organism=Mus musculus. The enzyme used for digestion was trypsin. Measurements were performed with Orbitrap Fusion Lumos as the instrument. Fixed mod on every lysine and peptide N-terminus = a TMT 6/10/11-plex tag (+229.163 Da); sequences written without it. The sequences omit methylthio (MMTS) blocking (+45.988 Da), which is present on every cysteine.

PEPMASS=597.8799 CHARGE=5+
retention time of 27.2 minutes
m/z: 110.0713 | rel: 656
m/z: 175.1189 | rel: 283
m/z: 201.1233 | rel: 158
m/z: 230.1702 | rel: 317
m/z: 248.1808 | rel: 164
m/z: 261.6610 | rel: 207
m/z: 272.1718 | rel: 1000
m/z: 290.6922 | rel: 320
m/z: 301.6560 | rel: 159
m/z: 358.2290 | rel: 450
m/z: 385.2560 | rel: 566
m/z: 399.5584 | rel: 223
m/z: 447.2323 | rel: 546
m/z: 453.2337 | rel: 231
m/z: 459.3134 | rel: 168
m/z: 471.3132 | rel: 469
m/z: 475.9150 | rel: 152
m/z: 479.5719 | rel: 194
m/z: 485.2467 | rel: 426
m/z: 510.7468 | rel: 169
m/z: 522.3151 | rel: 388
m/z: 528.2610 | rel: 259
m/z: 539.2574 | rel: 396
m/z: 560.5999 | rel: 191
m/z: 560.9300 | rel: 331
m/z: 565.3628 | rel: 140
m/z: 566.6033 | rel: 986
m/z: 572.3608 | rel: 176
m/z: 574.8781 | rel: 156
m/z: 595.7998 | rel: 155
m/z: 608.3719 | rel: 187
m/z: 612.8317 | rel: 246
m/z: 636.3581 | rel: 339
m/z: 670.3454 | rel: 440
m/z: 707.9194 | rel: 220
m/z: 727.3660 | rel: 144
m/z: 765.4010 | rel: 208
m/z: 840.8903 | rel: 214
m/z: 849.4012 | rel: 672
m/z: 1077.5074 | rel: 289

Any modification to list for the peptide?
Yes. Present: phosphorylation on S16.

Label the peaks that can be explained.
175.1189 y1, 272.1718 y2, 385.2560 y3, 522.3151 y4, 261.6610 y4(2+), 636.3581 y5, 765.4010 y6, 358.2290 b1, 471.3132 b2, 608.3719 b3, 612.8317 b8(2+), 670.3454 b9(2+), 447.2323 b9(3+), 727.3660 b10(2+), 485.2467 b10(3+), 528.2610 b11(3+), 849.4012 b12(2+), 566.6033 b12(3+), 453.2337 y8-H3PO4(2+), 510.7468 y9-H3PO4(2+), 1077.5074 y10-H3PO4, 539.2574 y10-H3PO4(2+), 595.7998 y11-H3PO4(2+), 840.8903 b12-NH3(2+), 110.0713 immonium H, 230.1702 cleaved tag

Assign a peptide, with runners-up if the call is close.
QLHGHREHDNEDLGDS(ph)AENHLPR - almost certain, 99%

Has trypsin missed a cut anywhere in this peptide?
1, on the C-terminal side of R6.

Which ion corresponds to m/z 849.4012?
m/z 849.4012 corresponds to b12(2+), i.e. the first 12 residues (QLHGHREHDNED), charge 2+.

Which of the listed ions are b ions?
b1, b2, b3, b8, b9, b10, b11 and b12.